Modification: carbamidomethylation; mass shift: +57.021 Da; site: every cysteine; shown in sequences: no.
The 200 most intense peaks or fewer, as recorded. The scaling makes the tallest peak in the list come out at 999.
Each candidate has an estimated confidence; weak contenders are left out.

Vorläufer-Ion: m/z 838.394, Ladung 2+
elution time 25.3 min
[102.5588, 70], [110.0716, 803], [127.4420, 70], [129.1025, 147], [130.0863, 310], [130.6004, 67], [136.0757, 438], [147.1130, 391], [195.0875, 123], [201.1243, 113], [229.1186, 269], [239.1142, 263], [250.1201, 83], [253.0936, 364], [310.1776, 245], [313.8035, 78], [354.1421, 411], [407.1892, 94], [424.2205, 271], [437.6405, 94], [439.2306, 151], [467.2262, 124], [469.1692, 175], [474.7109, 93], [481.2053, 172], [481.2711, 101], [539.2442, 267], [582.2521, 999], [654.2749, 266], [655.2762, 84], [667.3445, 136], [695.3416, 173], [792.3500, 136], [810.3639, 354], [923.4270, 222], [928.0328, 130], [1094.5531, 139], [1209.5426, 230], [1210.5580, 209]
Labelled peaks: 147.1130 is y1; 310.1776 is y2; 424.2205 is y3; 539.2442 is y4; 654.2749 is y5; 229.1186 is b2; 467.2262 is b4; 582.2521 is b5; 695.3416 is b6; 810.3639 is b7; 129.1025 is y1-18; 130.0863 is y1-17; 407.1892 is y3-17; 792.3500 is b7-18; 201.1243 is a2; 439.2306 is a4; 667.3445 is a6; 239.1142 is int TH; 253.0936 is int HD; 354.1421 is int DTH; 469.1692 is int DTHD; 481.2053 is int HDID; 110.0716 is imm. H; 136.0757 is imm. Y; 655.2762 is y5 iso1
Best match: IDTHDIDLVDDNYK
Reliability: very high
Intensity explained: 81%
Neutral mass: 1674.773 Da
Stretches of unproven order: I1-D2, T3-H4, L8-V9

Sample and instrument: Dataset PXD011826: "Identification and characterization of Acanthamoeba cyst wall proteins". The sample was taken from Acanthamoeba castellanii str. Neff. Sample conditions: strain: Neff; material: purified mature cyst walls. The proteins were cleaved with trypsin.